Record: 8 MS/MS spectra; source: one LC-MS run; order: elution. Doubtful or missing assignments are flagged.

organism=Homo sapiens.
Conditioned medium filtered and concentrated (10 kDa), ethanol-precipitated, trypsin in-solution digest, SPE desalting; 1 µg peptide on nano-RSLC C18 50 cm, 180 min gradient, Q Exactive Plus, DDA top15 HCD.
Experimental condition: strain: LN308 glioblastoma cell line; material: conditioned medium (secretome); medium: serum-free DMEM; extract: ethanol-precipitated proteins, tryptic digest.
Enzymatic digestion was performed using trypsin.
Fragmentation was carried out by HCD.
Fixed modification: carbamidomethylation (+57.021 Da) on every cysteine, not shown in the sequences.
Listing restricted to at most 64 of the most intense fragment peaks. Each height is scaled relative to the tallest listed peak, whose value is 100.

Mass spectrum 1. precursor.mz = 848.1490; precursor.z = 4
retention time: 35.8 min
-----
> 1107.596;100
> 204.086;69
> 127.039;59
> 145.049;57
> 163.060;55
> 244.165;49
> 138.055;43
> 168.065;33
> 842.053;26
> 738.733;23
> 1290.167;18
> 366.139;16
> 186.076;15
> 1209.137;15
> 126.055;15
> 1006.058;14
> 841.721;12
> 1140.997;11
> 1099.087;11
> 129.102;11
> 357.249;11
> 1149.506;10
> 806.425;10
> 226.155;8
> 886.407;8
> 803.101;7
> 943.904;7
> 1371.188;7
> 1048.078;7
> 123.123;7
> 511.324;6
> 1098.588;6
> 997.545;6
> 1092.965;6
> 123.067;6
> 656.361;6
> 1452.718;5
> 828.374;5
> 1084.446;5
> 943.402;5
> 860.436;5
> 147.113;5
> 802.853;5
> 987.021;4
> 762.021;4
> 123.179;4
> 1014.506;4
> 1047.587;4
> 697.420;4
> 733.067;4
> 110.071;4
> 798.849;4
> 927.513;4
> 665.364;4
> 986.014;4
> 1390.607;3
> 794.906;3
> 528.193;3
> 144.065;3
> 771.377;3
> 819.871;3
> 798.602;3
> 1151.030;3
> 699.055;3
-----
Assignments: H immonium (110.07) | y1-H2O (129.10) | HexNAc fragment (138.06) | HexNAc fragment (144.07) | y1 (147.11) | HexNAc-2H2O (168.07) | HexNAc-H2O (186.08) | HexNAc (204.09) | y2-H2O (226.16) | y2 (244.17) | y3 (357.25) | HexHexNAc (366.14) | y5 (511.32) | Hex2HexNAc (528.19) | y7 (697.42) | Y1+++ (738.73) | Y2+++ (806.43) | Y3+++ (860.44) | y9 (927.51) | Y0++ (1006.06) | Y1++ (1107.60) | Y2++ (1209.14) | Y3++ (1290.17) | Y4++ (1371.19)
Ranking:
  KLHINHNN(+1378.48)LTESVGPLPK, probability 0.90
Modified residues: an N-glycan of composition HexNAc2Hex6 on N8

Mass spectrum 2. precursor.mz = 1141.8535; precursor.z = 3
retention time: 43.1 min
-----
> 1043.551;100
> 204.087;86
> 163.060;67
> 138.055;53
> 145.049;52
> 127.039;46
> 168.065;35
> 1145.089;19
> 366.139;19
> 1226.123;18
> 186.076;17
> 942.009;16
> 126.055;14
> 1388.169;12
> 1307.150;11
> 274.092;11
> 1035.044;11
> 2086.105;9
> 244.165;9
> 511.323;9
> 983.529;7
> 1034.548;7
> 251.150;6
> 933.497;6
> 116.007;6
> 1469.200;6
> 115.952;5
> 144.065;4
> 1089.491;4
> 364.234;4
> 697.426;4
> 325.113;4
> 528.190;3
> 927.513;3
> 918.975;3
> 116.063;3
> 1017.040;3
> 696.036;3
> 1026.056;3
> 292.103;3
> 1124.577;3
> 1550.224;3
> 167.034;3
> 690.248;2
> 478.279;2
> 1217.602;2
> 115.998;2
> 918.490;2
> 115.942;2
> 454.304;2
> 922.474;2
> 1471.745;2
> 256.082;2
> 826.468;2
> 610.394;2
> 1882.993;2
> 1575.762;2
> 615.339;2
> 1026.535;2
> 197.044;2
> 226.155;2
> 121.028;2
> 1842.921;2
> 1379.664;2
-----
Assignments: HexNAc fragment (138.06) | HexNAc fragment (144.07) | HexNAc-2H2O (168.07) | HexNAc-H2O (186.08) | HexNAc (204.09) | y2-H2O (226.16) | y2 (244.17) | b2 (251.15) | b3 (364.23) | HexHexNAc (366.14) | y4 (454.30) | b4 (478.28) | y5 (511.32) | Hex2HexNAc (528.19) | y6 (610.39) | b5 (615.34) | Y1+++ (696.04) | y7 (697.43) | y8 (826.47) | y9 (927.51) | Y0++ (942.01) | Y1++ (1043.55) | Y2++ (1145.09) | Y3++ (1226.12) | Y4++ (1307.15) | Y5++ (1388.17) | Y1 (2086.11)
Ranking:
  LHINHNNLTESVGPLPK plus an N-glycan near 1541 Da; its composition is open, probability 0.90

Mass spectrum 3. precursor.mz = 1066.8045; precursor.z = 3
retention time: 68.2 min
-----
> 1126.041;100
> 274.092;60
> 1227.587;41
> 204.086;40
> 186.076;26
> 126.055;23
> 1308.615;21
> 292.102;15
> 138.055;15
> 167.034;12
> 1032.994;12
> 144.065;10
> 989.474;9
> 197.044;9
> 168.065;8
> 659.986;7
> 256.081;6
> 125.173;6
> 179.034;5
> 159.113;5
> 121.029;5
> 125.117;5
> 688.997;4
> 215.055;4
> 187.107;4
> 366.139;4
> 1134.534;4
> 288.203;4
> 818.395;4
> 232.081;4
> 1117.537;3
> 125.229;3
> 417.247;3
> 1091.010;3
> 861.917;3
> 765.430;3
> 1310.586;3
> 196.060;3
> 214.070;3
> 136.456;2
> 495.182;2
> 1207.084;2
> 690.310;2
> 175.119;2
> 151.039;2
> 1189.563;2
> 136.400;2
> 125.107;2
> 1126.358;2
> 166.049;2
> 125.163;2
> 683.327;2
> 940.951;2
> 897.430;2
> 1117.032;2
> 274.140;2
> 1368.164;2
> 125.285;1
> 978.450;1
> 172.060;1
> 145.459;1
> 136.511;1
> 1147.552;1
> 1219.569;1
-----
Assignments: HexNAc fragment (138.06) | HexNAc fragment (144.07) | a2 (159.11) | HexNAc-2H2O (168.07) | y1 (175.12) | HexNAc-H2O (186.08) | b2 (187.11) | HexNAc (204.09) | NeuAc-H2O (274.09) | b3 (274.14) | y2 (288.20) | NeuAc (292.10) | HexHexNAc (366.14) | y3 (417.25) | y17+++ (659.99) | y18+++ (689.00) | y13++ (818.40) | y14++ (861.92) | y15++ (897.43) | y16++ (940.95) | y17++ (989.47) | y18++ (1032.99) | Y0++ (1126.04) | Y1++ (1227.59)
Ranking:
  SVSPSASPVVCYQSNRDELR with O-linked sugar of composition HexNAc1Hex1NeuAc2 (+947.323 Da) (unlocalised), probability 0.90

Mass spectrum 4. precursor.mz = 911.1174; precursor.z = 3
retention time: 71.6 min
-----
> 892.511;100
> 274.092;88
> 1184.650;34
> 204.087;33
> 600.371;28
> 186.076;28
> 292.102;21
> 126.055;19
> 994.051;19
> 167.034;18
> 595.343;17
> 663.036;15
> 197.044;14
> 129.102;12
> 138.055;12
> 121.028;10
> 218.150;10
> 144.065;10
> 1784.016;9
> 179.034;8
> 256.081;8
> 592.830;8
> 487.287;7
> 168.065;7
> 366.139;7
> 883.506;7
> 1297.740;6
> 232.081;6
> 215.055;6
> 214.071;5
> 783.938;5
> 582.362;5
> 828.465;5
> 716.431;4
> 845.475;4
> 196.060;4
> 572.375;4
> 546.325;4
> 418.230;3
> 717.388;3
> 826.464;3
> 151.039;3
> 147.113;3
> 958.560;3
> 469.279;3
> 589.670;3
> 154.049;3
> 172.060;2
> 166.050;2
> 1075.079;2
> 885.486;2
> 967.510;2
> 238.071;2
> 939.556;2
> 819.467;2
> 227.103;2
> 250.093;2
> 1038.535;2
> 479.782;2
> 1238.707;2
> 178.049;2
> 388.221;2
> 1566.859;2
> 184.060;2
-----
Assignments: y1-H2O (129.10) | HexNAc fragment (138.06) | HexNAc fragment (144.07) | y1 (147.11) | HexNAc-2H2O (168.07) | HexNAc-H2O (186.08) | HexNAc (204.09) | y2 (218.15) | internal PE (227.10) | NeuAc-H2O (274.09) | NeuAc (292.10) | HexHexNAc (366.14) | b4 (388.22) | y4 (418.23) | b5-H2O (469.28) | y9++ (479.78) | b5 (487.29) | y5 (546.33) | a6 (572.38) | b6-H2O (582.36) | y11++ (592.83) | Y0+++ (595.34) | b6 (600.37) | Y1+++ (663.04) | y7 (716.43) | b15++ (783.94) | b16++ (819.47) | b8 (826.46) | y16++ (828.47) | y8 (845.48) | Y0++ (892.51) | b9 (939.56) | y9 (958.56) | Y1++ (994.05) | y11 (1184.65) | b12 (1238.71) | y12 (1297.74) | b15 (1566.86) | Y0 (1784.02)
Ranking:
  KSATVIPEIEGIKAEAK + O-linked sugar of composition HexNAc1Hex1NeuAc2 (+947.323 Da) (site open), probability 0.90

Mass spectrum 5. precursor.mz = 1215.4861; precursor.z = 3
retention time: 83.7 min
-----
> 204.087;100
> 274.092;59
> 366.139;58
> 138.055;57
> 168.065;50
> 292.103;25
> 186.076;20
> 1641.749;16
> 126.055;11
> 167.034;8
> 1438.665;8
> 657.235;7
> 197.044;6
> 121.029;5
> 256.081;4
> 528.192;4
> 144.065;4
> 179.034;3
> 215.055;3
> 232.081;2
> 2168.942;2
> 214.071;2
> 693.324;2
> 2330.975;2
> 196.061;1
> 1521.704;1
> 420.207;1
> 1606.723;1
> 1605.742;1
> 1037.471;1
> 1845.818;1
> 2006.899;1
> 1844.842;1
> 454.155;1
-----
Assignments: HexNAc fragment (138.06) | HexNAc fragment (144.07) | HexNAc-2H2O (168.07) | HexNAc-H2O (186.08) | HexNAc (204.09) | NeuAc-H2O (274.09) | NeuAc (292.10) | HexHexNAc (366.14) | y4 (420.21) | Hex2HexNAc (528.19) | HexHexNAcNeuAc (657.24) | y6 (693.32) | y9 (1037.47) | Y0 (1438.67) | Y1 (1641.75) | Y2 (1844.84) | Y3 (2006.90) | Y4 (2168.94) | Y5 (2330.98)
Ranking:
  N(+2204.77)SSLCALCIGSEK via the M+1 peak, probability 0.90
Modified residues: an N-glycan of composition HexNAc4Hex5NeuAc2 on N1

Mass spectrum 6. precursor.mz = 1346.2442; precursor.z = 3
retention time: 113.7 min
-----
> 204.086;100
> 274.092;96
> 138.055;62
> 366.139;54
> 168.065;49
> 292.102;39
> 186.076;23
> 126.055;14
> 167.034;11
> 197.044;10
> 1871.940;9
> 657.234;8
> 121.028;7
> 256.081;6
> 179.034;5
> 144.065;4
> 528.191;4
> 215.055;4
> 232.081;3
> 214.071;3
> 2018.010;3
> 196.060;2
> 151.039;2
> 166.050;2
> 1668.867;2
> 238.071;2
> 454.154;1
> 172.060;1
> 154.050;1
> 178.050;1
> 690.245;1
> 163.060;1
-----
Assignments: no assignments
Ranking: no reliable match

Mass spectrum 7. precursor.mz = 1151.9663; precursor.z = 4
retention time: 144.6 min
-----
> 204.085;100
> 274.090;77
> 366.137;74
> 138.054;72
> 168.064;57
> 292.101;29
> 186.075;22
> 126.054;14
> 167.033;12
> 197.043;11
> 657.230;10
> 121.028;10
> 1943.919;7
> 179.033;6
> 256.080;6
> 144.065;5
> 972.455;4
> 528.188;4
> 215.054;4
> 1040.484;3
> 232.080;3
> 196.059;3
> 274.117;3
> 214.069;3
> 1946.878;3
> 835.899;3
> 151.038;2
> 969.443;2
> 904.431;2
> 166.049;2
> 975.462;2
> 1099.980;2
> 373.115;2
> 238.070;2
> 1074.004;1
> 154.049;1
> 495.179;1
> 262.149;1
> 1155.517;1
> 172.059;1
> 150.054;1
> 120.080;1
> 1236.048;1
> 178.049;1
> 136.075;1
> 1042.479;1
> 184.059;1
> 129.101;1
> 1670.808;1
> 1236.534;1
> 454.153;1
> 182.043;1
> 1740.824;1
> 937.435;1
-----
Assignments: HexNAc fragment (138.05) | HexNAc fragment (144.07) | HexNAc-2H2O (168.06) | HexNAc-H2O (186.08) | HexNAc (204.09) | y2 (262.15) | b2 (274.12) | HexHexNAc (366.14) | internal CPD (373.12) | Hex2HexNAc (528.19) | b8 (969.44) | Y1++ (972.46) | b9 (1040.48) | Y2++ (1074.00) | Y4++ (1236.05) | Y0 (1740.82) | Y1 (1943.92)
Ranking:
  LCPDCPLLAPLNDSR, glycosylated (about 2864 Da of glycan, composition uncertain), probability 0.90

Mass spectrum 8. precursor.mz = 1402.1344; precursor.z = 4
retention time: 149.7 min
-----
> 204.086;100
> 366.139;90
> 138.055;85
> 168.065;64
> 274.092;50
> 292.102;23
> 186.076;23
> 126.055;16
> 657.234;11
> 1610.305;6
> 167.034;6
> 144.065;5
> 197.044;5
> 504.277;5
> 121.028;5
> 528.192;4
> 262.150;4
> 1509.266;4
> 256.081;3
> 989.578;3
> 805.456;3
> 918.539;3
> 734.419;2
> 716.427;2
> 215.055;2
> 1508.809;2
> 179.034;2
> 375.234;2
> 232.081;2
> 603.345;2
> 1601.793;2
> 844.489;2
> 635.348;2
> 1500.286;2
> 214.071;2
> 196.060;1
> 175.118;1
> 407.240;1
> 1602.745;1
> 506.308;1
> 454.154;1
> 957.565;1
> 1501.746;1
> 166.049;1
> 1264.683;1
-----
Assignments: no assignments
Ranking: unknown